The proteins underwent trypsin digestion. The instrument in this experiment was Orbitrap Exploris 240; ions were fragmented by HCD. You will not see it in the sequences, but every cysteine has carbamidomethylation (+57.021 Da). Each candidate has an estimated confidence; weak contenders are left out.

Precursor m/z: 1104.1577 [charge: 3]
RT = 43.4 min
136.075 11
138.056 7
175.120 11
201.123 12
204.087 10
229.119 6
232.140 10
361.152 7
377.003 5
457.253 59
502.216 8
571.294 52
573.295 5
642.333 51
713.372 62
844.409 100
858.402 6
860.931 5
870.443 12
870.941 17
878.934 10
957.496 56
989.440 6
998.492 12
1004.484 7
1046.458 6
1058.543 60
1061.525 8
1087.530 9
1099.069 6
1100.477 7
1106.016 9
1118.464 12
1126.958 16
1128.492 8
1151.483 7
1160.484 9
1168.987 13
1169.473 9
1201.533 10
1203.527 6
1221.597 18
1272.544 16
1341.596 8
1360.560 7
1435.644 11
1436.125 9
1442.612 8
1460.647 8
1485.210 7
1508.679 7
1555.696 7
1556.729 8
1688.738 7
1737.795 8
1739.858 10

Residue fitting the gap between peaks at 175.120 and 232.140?
A residue mass of 57.021, that of glycine (G), matches the observed gap of 57.020.

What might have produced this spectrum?
DLDGTCSLHTTASTLDDDGNYTIMAANPQGR
Chance of being right: 99%

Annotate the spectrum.
y1 +R	175.12
y2 +G	232.14
y4 +PQ	457.25
y5 +N	571.29
y6 +A	642.33
y7 +A	713.37
y8 +M	844.41
y9 +I	957.50
y10 +T	1058.54
y11 +Y	1221.60
y21(2+)	1106.02
b2 +DL	229.12
b5 +DGT	502.22
b10	1100.48
b11 +T	1201.53
b12 +A	1272.54
b14 +ST	1460.65
b16 +LD	1688.74
b21(2+)	1126.96
y20-H2O(2+)	1046.46
b13-H2O	1341.60
b14-H2O	1442.61
b15-H2O	1555.70
b21-NH3(2+)	1118.46
b22-NH3(2+)	1168.99
a2	201.12
Y immonium	136.08

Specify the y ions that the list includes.
y1, y2, y4, y5, y6, y7, y8, y9, y10, y11 and y21.